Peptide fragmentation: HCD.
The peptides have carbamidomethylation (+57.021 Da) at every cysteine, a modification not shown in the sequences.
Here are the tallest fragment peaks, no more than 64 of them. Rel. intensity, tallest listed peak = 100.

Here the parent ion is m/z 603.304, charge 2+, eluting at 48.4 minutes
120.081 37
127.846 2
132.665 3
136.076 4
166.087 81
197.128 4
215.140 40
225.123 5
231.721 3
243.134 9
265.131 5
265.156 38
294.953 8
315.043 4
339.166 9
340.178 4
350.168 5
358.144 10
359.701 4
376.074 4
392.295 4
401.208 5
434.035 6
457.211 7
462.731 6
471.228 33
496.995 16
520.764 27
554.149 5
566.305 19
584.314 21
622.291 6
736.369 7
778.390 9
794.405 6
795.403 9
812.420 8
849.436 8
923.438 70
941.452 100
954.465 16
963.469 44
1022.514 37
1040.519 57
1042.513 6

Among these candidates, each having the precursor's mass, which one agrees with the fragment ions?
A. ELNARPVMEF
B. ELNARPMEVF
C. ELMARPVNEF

Select B (ELNARPMEVF). b and y ions matched in the spectrum: 9 for A, 13 for B and 5 for C.

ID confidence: 0.99
Annotated peaks:
120.081 → imm(F)
166.087 → y1
215.140 → a2
225.123 → b2-18
243.134 → b2
265.156 → y2
339.166 → b3-18
358.144 → int(PME)
457.211 → int(PMEV)
471.228 → b8^2
520.764 → b9^2
566.305 → b5-18
584.314 → b5
622.291 → y5
778.390 → y6
794.405 → b7-18
812.420 → b7
849.436 → y7
923.438 → b8-18
941.452 → b8
963.469 → y8
1022.514 → b9-18
1040.519 → b9